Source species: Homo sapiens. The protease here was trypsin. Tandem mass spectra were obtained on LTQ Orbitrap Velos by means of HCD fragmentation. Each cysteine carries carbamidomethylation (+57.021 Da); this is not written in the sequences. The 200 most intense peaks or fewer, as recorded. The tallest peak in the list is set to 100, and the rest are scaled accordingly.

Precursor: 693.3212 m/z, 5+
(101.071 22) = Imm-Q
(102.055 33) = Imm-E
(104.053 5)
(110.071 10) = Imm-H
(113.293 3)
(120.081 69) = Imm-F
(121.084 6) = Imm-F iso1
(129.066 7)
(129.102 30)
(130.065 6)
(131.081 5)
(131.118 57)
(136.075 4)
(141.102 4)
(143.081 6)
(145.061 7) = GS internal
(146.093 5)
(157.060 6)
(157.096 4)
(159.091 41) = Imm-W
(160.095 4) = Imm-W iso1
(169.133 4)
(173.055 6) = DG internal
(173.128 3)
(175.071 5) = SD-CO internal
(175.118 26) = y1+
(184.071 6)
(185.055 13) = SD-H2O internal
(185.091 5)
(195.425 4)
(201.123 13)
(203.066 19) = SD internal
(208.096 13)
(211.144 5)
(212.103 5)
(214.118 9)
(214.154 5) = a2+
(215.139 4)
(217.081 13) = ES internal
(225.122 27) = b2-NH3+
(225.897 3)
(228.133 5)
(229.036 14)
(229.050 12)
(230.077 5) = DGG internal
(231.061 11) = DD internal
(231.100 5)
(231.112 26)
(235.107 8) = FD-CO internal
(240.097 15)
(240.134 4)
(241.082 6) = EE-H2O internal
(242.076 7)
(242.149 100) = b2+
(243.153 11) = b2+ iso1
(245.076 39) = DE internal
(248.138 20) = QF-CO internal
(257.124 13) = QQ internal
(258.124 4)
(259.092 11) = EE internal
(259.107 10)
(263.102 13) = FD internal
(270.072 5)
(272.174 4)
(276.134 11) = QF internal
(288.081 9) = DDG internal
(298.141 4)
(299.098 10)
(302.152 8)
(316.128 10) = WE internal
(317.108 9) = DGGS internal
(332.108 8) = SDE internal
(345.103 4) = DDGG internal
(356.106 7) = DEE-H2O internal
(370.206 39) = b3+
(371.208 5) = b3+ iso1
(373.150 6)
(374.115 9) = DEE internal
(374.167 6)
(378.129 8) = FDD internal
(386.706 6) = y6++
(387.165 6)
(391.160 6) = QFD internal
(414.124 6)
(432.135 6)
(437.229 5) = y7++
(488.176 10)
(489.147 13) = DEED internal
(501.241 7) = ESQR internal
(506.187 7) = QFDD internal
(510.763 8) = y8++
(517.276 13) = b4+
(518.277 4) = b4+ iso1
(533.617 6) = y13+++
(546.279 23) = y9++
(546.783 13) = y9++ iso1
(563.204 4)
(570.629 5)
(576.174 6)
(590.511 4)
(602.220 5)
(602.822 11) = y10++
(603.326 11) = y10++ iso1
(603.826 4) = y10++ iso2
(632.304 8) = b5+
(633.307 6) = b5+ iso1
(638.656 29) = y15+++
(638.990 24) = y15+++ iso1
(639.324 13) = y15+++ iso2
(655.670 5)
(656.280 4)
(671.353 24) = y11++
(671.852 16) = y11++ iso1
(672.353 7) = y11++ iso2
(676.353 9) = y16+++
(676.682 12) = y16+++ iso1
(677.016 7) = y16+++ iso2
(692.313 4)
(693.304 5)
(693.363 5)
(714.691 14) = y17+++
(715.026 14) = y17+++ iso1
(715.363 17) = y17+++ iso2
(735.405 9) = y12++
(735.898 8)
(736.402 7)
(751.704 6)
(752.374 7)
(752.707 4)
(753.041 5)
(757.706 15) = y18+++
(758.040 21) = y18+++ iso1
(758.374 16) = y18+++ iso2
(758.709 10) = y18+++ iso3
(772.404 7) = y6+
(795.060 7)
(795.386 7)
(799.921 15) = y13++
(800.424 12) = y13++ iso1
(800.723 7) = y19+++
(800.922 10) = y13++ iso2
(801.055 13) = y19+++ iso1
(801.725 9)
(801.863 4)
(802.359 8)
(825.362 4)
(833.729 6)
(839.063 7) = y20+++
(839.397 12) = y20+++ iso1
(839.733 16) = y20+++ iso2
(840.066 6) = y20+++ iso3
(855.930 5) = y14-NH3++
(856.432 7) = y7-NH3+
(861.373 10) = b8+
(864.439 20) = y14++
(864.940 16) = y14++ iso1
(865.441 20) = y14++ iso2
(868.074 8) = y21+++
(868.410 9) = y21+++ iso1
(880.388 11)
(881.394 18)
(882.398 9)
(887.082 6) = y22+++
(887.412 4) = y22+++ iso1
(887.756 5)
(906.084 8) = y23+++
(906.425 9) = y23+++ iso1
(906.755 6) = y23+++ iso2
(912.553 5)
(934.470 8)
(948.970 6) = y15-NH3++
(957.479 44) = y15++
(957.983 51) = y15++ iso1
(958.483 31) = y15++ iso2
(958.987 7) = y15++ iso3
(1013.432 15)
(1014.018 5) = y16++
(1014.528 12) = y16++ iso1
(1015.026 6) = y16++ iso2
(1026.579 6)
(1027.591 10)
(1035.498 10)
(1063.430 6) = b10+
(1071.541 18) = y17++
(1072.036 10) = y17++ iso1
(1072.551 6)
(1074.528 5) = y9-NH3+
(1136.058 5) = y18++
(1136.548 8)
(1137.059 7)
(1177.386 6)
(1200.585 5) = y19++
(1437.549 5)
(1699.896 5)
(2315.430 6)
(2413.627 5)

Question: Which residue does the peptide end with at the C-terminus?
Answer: Arginine, symbol R.

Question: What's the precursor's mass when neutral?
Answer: 3461.570 Da, found by subtracting 1.00728 from the m/z and multiplying the difference by 5.

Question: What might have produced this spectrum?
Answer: {"IQQFDDGGSDEEDIWEEKHIAFTPESQRR": "secure"}

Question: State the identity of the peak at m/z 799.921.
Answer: The identity of the m/z 799.921 peak is y13++: the last 13 residues (EKHIAFTPESQRR), charge 2+.

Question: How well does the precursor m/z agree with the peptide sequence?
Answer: The deviation from the calculated m/z of 693.3225 is -1.8 ppm.